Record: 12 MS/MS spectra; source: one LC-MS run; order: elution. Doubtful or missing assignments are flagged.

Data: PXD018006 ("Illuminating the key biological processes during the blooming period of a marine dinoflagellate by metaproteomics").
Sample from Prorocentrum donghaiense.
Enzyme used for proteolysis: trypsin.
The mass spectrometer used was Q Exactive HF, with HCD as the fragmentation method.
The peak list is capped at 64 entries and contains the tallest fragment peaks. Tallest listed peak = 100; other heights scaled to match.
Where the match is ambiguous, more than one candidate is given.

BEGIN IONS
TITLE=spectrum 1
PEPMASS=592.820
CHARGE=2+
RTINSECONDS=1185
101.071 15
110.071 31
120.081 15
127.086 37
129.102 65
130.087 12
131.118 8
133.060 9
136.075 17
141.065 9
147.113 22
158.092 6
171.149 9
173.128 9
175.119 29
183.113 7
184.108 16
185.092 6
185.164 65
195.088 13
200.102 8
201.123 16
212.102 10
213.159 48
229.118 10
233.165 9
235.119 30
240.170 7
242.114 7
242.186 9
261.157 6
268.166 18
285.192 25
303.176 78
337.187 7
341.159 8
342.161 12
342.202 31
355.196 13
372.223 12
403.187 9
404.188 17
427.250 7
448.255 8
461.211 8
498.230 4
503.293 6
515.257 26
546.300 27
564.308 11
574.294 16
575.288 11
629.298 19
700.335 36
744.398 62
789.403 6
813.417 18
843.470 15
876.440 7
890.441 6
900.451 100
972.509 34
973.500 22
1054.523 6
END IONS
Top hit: IK(carb)SLANPDQR
Est. probability: 0.85
Close rivals: (carb)-IKSLANPDQR - 0.05
The fragments leave the site open.
Chemical formula: C49H85N17O17
Cleavages seen: 7 of 9
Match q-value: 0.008
Annotated peaks (top candidate): 175.119 y1, 303.176 y2, 515.257 y4, 629.298 y5, 700.335 y6, 813.417 y7, 900.451 y8, 285.192 b2, 372.223 b3, 158.092 y1-NH3, 498.230 y4-NH3, 342.161 y6-NH3++, 1054.523 y9-NH3, 268.166 b2-NH3, 355.196 b3-NH3, 101.071 immonium Q

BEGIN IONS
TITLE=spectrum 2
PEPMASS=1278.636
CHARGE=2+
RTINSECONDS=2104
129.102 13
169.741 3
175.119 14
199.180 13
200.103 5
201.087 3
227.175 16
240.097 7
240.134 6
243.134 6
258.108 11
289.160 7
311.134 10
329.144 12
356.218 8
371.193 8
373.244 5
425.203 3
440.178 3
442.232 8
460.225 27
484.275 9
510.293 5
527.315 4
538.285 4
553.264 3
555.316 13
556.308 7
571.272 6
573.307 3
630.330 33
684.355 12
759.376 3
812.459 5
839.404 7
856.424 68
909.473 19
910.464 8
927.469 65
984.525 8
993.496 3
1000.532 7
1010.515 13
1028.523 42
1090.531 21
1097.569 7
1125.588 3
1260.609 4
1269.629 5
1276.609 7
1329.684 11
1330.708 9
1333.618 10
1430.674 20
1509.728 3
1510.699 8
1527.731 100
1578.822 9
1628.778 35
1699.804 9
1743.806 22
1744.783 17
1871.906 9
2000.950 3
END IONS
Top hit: LLEQAEKDTPPGWYAPEGIGNNR via the M+1 peak
Est. probability: 0.99
Chemical formula: C113H171N31O37
Cleavages seen: 20 of 22
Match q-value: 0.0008
Annotated peaks: 175.119 y1, 289.160 y2, 460.225 y4, 573.307 y5, 630.330 y6, 759.376 y7, 856.424 y8, 1090.531 y10, 1276.609 y11, 1333.618 y12, 1430.674 y13, 1527.731 y14, 1743.806 y16, 1871.906 y17, 2000.950 y18, 227.175 b2, 356.218 b3, 484.275 b4, 555.316 b5, 684.355 b6, 812.459 b7, 927.469 b8, 1028.523 b9, 1125.588 b10, 1628.778 b14, 1699.804 b15, 839.404 y8-NH3, 1509.728 y14-H2O, 1510.699 y14-NH3, 538.285 b5-NH3, 909.473 b8-H2O, 910.464 b8-NH3, 1010.515 b9-H2O, 199.180 a2, 527.315 a5, 1000.532 a9, 1269.629 precursor-NH3++, 200.103 int QA, 201.087 int AE, 240.097 int EQ-H2O, 243.134 int LE, 258.108 int EQ, 311.134 int EQA-H2O, 329.144 int EQA, 371.193 int LEQ, 442.232 int LEQA

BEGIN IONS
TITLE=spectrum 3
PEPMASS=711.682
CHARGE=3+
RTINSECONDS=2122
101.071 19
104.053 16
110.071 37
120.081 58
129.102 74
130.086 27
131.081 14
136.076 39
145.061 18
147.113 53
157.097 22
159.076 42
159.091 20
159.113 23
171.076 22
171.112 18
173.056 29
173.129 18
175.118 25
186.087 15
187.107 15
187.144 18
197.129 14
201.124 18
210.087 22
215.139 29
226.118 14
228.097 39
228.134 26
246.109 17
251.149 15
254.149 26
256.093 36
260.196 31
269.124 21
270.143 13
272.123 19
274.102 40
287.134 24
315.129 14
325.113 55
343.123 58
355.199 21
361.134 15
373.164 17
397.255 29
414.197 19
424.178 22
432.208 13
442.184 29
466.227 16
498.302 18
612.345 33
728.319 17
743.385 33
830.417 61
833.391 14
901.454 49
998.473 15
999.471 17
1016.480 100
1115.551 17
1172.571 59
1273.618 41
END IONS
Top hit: N(deam)GTSVQGTLTGVDASMNTHLK via the M+1 peak
Est. probability: 0.90
Chemical formula: C87H146N26O34S
Cleavages seen: 15 of 20
Annotated peaks: 147.113 y1, 260.196 y2, 397.255 y3, 498.302 y4, 612.345 y5, 743.385 y6, 830.417 y7, 901.454 y8, 1016.480 y9, 1115.551 y10, 1172.571 y11, 1273.618 y12, 173.056 b2, 274.102 b3, 361.134 b4, 129.102 y1-H2O, 130.086 y1-NH3, 998.473 y9-H2O, 256.093 b3-H2O, 343.123 b4-H2O, 728.319 b8-H2O, 999.471 b11-H2O, 145.061 a2, 246.109 a3, 131.081 int GT-CO, 157.097 int GV, 159.076 int GT, 159.113 int SV-CO, 186.087 int QG, 187.107 int SV, 187.144 int TL-CO, 197.129 int TL-H2O, 215.139 int TL, 228.134 int VQ, 251.149 int HL, 269.124 int QGT-H2O, 272.123 int GVD, 287.134 int QGT, 101.071 immonium Q, 104.053 immonium M, 110.071 immonium H

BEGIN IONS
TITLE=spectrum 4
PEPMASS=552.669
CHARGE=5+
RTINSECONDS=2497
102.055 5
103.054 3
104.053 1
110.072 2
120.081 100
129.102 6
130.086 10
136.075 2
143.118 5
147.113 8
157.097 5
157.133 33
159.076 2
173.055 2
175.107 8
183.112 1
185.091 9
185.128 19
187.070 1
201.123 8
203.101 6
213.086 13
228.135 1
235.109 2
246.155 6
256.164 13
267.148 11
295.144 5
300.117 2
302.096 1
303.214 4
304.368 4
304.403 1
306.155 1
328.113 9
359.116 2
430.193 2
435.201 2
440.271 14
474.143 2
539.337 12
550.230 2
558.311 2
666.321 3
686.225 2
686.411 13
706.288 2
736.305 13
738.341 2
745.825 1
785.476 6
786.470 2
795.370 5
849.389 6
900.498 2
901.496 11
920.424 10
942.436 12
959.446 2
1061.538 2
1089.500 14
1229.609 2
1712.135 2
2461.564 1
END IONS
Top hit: FFED(me)KGFGFITPDDGGDDVFVHRK
Est. probability: 0.15
Close rivals: FFE(me)DKGFGFITPDDGGDDVFVHRK - 0.15; FFEDK(me)GFGFITPDDGGDDVFVHRK - 0.10
The fragments leave the site open.
Annotated peaks (top candidate): 147.113 y1, 303.214 y2, 440.271 y3, 539.337 y4, 686.411 y5, 785.476 y6, 900.498 y7, 295.144 b2, 738.341 b6, 942.436 b8, 1089.500 b9, 129.102 y1-H2O, 130.086 y1-NH3, 267.148 a2, 173.055 int DG, 185.091 int PD-CO, 213.086 int PD, 328.113 int PDD, 102.055 immonium E, 110.072 immonium H, 120.081 immonium F

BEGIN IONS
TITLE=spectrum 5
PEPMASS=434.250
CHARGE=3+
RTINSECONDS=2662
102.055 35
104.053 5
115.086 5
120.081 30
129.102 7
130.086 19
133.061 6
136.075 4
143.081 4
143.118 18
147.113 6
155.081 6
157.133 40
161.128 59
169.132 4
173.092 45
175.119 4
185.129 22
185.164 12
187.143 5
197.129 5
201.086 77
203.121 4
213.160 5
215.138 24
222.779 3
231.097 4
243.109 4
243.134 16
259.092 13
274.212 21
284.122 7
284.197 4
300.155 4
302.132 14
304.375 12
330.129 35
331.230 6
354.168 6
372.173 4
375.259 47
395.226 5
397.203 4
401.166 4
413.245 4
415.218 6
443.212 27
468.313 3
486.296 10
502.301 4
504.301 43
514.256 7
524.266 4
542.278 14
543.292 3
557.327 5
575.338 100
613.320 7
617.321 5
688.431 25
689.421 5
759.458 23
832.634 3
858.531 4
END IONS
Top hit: no reliable match

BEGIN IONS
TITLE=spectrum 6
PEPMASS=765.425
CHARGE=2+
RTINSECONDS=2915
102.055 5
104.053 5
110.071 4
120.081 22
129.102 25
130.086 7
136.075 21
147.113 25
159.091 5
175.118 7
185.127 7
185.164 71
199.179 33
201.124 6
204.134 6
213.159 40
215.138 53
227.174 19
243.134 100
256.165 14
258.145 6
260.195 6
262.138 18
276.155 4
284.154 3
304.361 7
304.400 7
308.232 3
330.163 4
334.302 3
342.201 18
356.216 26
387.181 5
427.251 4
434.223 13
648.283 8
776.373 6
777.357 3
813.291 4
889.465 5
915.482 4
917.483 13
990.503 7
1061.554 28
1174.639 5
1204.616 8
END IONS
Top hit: not identified

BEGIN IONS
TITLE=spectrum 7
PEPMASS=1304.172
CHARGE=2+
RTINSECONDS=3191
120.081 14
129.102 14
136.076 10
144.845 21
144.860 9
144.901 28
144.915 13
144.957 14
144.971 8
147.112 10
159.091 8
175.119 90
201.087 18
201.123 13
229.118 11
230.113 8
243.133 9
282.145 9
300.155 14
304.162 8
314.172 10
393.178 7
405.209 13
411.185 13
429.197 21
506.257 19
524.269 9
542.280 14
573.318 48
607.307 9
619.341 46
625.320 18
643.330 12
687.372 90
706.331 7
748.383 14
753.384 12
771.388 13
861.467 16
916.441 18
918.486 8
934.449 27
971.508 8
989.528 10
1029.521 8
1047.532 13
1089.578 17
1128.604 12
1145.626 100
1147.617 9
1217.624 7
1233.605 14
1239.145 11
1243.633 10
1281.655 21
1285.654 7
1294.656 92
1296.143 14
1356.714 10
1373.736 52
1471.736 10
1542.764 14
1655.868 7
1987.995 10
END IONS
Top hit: EVAELTQYIADLDAGRIELTTER via the M+1 peak
Est. probability: 0.99
Chemical formula: C112H184N30O41
Cleavages seen: 18 of 22
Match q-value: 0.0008
Annotated peaks: 175.119 y1, 304.162 y2, 405.209 y3, 506.257 y4, 619.341 y5, 748.383 y6, 861.467 y7, 1145.626 y10, 1373.736 y12, 687.372 y12++, 918.486 y16++, 1089.578 y19++, 1239.145 y22++, 229.118 b2, 300.155 b3, 429.197 b4, 542.280 b5, 643.330 b6, 771.388 b7, 934.449 b8, 1047.532 b9, 1233.605 b11, 1987.995 b18, 1128.604 y10-NH3, 1243.633 y11-NH3, 1356.714 y12-NH3, 1471.736 y13-NH3, 1542.764 y14-NH3, 1655.868 y15-NH3, 282.145 b3-H2O, 411.185 b4-H2O, 524.269 b5-H2O, 625.320 b6-H2O, 753.384 b7-H2O, 916.441 b8-H2O, 1029.521 b9-H2O, 201.123 a2, 1294.656 precursor-H2O++, 201.087 int AE, 230.113 int TQ, 243.133 int EL, 314.172 int AEL, 393.178 int TQY, 136.076 immonium Y

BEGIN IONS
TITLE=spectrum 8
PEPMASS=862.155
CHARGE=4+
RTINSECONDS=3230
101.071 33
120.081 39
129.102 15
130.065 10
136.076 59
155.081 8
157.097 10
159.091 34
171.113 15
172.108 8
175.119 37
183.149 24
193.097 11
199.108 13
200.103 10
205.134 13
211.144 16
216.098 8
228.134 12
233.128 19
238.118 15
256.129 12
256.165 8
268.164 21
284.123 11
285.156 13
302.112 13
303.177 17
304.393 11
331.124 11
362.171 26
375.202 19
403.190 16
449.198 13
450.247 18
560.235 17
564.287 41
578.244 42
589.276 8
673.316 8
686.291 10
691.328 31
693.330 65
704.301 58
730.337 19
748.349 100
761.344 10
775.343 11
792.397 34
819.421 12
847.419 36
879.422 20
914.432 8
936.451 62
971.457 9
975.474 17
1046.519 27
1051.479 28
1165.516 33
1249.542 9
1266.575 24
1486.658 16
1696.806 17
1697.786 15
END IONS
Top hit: AFE(me)SELGVQAPTGFWDPLGYTNDGSVENFQR
Est. probability: 0.50
Annotated peaks: 175.119 y1, 303.177 y2, 450.247 y3, 564.287 y4, 693.330 y5, 792.397 y6, 879.422 y7, 936.451 y8, 1051.479 y9, 1165.516 y10, 1266.575 y11, 1486.658 y13, 1696.806 y15, 362.171 b3, 449.198 b4, 578.244 b5, 691.328 b6, 748.349 b7, 847.419 b8, 975.474 b9, 1046.519 b10, 1249.542 y11-NH3, 560.235 b5-H2O, 673.316 b6-H2O, 730.337 b7-H2O, 819.421 a8, 129.102 int GV-CO, 157.097 int GV, 171.113 int LG, 172.108 int QA-CO, 183.149 int PL-CO, 199.108 int PT, 200.103 int QA, 211.144 int PL, 216.098 int TN, 228.134 int VQ, 238.118 int PTG-H2O, 256.129 int PTG, 268.164 int PLG, 285.156 int GVQ, 302.112 int WD, 331.124 int TND, 589.276 int PTGFW, 704.301 int PTGFWD, 101.071 immonium Q, 120.081 immonium F, 136.076 immonium Y, 159.091 immonium W

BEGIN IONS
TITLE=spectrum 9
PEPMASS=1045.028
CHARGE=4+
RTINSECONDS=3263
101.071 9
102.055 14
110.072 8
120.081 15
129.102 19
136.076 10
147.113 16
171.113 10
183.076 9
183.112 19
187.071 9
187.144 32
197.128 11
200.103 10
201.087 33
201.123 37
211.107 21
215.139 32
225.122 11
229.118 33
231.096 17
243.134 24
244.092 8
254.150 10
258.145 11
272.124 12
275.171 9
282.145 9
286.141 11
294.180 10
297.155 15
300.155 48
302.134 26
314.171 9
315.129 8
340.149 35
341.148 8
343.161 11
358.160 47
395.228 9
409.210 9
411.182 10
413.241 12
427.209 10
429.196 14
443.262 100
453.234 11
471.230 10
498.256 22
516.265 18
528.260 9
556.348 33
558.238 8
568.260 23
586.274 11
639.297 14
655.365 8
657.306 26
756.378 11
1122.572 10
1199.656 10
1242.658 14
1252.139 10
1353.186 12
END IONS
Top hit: EVELDAVAQDGTMLNYAIAEHVEN(deam)AGVHSGDASLLLPAQK
Est. probability: 0.45
Close rivals: EVELDAVAQDGTMLNYAIAEHVENAGVHSGDASLLLPAQK via the M+1 peak - 0.30; EVELDAVAQDGTMLN(deam)YAIAEHVENAGVHSGDASLLLPAQK - 0.10
The 1 Da shift has two readings: isotope or deamidation.
Annotated peaks (top candidate): 147.113 y1, 275.171 y2, 443.262 y4, 556.348 y5, 1199.656 y12, 1122.572 y22++, 1353.186 y26++, 229.118 b2, 358.160 b3, 586.274 b5, 657.306 b6, 756.378 b7, 129.102 y1-H2O, 258.145 y2-NH3, 211.107 b2-H2O, 340.149 b3-H2O, 453.234 b4-H2O, 568.260 b5-H2O, 639.297 b6-H2O, 102.055 a1, 201.123 a2, 171.113 int AV, 183.076 int AE-H2O, 187.071 int DA, 200.103 int AQ, 201.087 int AE, 215.139 int EL-CO, 225.122 int EL-H2O, 243.134 int EL, 244.092 int QD, 286.141 int DAV, 297.155 int PAQ, 300.155 int LDA, 314.171 int IAE, 315.129 int AQD, 343.161 int N(deam)AGV, 429.196 int ELDA, 101.071 immonium Q, 110.072 immonium H, 136.076 immonium Y

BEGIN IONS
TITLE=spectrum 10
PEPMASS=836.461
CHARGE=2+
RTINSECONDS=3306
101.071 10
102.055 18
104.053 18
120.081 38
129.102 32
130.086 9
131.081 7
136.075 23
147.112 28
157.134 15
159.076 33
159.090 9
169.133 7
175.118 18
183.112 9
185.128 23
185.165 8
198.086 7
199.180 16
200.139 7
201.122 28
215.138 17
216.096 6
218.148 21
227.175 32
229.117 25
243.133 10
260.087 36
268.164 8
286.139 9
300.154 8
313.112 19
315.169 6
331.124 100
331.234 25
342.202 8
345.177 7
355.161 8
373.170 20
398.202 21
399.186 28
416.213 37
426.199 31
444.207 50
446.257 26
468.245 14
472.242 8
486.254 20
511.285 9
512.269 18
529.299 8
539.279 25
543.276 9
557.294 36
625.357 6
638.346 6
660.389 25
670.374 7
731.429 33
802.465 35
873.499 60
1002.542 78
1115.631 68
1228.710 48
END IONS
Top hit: none found

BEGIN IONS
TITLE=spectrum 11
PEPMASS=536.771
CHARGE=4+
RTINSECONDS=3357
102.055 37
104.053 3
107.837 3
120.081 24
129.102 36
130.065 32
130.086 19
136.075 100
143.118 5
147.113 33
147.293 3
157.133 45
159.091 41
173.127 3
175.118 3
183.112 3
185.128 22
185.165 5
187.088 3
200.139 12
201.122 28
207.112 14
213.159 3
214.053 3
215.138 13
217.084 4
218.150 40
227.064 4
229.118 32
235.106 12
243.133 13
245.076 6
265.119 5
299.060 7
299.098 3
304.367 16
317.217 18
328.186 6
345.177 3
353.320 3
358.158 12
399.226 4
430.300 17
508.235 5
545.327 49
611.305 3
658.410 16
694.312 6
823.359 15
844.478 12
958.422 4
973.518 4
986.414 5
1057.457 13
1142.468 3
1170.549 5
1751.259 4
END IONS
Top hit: KSEYWEYALEDALDLVAK via the M+1 peak
Est. probability: 0.99
Chemical formula: C99H147N21O32
Cleavages seen: 14 of 17
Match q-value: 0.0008
Annotated peaks: 147.113 y1, 218.150 y2, 317.217 y3, 430.300 y4, 545.327 y5, 658.410 y6, 844.478 y8, 973.518 y9, 345.177 b3, 508.235 b4, 694.312 b5, 823.359 b6, 986.414 b7, 1057.457 b8, 1170.549 b9, 129.102 y1-H2O, 130.086 y1-NH3, 200.139 y2-H2O, 201.122 y2-NH3, 958.422 a7, 157.133 int AL-CO, 185.128 int AL, 185.165 int LV-CO, 207.112 int YA-CO, 213.159 int LV, 215.138 int LE-CO, 227.064 int ED-H2O, 229.118 int LD, 235.106 int YA, 243.133 int LE, 245.076 int ED, 328.186 int DLV, 358.158 int LED, 102.055 immonium E, 136.075 immonium Y, 159.091 immonium W

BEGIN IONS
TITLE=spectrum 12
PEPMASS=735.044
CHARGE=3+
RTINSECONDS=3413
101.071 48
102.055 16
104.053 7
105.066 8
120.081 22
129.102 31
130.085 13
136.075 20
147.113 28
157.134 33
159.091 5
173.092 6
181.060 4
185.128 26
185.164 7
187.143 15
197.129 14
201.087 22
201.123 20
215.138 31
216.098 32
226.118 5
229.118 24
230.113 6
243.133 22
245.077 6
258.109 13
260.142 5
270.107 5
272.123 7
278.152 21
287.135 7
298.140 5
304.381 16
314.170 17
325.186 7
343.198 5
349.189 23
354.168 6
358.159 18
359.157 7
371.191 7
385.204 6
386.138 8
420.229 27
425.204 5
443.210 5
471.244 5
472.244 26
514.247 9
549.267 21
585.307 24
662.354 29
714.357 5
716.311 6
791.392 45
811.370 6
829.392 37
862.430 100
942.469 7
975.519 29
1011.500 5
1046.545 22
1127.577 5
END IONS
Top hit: LTQEIEDLSQAIAEIEAAMK
Est. probability: 0.75
Annotated peaks: 147.113 y1, 278.152 y2, 349.189 y3, 420.229 y4, 549.267 y5, 662.354 y6, 791.392 y7, 862.430 y8, 975.519 y9, 1046.545 y10, 215.138 b2, 343.198 b3, 472.244 b4, 714.357 b6, 829.392 b7, 942.469 b8, 129.102 y1-H2O, 130.085 y1-NH3, 260.142 y2-H2O, 197.129 b2-H2O, 325.186 b3-H2O, 811.370 b7-H2O, 1011.500 b9-H2O, 187.143 a2, 157.134 int AI-CO, 173.092 int AE-CO, 185.128 int AI, 201.087 int AE, 201.123 int LS, 216.098 int SQ, 229.118 int DL, 230.113 int TQ, 243.133 int EI, 245.077 int ED, 258.109 int QE, 272.123 int EAA, 287.135 int SQA, 314.170 int IAE, 358.159 int IED, 359.157 int TQE, 371.191 int QEI, 385.204 int AIAE, 443.210 int AEIE, 471.244 int IEDL, 101.071 immonium Q, 102.055 immonium E, 104.053 immonium M